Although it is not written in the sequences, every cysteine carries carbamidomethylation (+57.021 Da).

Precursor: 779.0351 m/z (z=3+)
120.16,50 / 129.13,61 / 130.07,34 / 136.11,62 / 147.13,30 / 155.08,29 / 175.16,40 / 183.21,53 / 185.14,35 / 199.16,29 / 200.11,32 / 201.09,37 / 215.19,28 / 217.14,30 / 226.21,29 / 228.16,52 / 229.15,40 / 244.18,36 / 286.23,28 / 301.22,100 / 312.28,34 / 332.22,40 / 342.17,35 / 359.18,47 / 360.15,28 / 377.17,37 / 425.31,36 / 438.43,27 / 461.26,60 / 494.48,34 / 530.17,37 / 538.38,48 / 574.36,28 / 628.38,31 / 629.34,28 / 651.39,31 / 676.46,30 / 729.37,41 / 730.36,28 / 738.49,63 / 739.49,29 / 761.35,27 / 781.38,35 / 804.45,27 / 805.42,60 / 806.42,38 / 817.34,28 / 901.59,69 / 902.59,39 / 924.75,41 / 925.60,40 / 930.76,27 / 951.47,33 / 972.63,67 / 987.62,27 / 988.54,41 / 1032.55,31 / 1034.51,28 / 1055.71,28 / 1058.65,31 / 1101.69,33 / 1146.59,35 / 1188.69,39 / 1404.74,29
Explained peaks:
ion	m/z
y1 +K	147.13
y3 +PG	301.22
y4 +C	461.26
y5 +L	574.36
y7 +CA	805.42
y9 +NL	1032.55
y10 +N	1146.59
y17²⁺	930.76
b2 +ES	217.14
b3 +C	377.17
b7	729.37
y1-H2O	129.13
b2-H2O	199.16
b3-H2O	359.18
Y immonium	136.11
y7 isotope	806.42
Assignment: ESCVPGVPSLYNNLCALCPGK
Estimated confidence: 0.98
Close rivals: none close
Mods: only the fixed ones
Molecular formula: C99H159N27O32S3
Theoretical neutral mass: 2334.0807 Da
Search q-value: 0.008
Organism: Exaiptasia diaphana

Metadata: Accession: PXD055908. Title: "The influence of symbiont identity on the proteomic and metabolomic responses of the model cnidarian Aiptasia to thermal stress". The sample was sourced from Exaiptasia diaphana. Proteins were subjected to digestion with trypsin. Mass spectrometer Orbitrap Fusion Lumos, fragmentation HCD. Fragments were measured at unit resolution, so match them within 0.5 m/z.